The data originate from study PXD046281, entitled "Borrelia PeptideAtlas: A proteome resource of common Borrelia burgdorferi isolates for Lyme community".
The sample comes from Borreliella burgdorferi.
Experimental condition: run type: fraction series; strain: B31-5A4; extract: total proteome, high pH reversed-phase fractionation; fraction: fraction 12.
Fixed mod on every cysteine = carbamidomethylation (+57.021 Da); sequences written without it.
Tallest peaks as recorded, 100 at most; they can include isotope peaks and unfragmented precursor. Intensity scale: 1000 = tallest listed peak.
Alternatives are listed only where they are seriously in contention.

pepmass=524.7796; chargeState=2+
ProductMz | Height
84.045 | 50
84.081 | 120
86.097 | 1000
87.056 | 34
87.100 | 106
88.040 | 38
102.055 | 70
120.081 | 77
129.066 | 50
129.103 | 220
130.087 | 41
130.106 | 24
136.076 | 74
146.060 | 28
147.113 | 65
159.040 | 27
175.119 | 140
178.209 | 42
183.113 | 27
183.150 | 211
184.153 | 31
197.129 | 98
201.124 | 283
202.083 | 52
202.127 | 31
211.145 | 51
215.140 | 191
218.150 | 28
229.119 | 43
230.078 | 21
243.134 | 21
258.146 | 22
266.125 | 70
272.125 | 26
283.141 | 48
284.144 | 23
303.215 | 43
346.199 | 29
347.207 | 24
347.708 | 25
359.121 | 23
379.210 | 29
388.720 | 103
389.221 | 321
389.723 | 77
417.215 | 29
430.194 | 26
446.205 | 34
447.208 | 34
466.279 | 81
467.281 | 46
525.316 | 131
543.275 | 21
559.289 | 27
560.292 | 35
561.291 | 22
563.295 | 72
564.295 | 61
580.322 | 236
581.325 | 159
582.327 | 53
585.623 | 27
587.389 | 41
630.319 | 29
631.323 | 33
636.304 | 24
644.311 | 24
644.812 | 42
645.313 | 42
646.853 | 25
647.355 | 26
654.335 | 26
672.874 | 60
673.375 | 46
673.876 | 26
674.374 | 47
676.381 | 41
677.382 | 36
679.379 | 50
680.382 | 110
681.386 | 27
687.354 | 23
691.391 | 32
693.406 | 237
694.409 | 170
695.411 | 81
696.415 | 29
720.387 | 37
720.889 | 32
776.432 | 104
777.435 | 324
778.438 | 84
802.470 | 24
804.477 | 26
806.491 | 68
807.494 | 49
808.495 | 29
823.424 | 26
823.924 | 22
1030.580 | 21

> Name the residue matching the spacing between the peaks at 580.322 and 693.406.
They sit 113.084 apart, and that matches leucine or isoleucine (L/I) (residue mass 113.084).

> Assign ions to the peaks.
L/I immonium = 86.097 | y(5) = 693.406 | y(4) = 580.322 | y(1)-H2O = 129.103 | y(5) iso1 = 694.409 | y(4) iso1 = 581.325 | K-NH3 immonium = 84.081 | L/I immonium iso1 = 87.100 | y(5) iso2 = 695.411 | Y immonium = 136.076 | y(4)-NH3 = 563.295 | E immonium = 102.055 | y(6) = 806.491 | y(1) = 147.113 | y(4) iso2 = 582.327 | a(1) = 84.045 | y(6) iso1 = 807.494 | y(5)-NH3 = 676.381 | y(1)-NH3 = 130.087 | y(5)-NH3 iso1 = 677.382 | N immonium = 87.056 | y(5) iso3 = 696.415 | y(6) iso2 = 808.495 | y(1)-H2O iso1 = 130.106 | y(5)++ = 347.207

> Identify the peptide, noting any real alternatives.
(-18.01)-EMILRYNK
Match probability: 90%

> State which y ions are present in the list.
y1, y4, y5 and y6.

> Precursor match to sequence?
The theoretical value, m/z 524.7840, yields a relative error of -8.5 ppm.

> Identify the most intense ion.
The identity of the m/z 86.097 peak is L/I immonium: the immonium ion of leucine or isoleucine.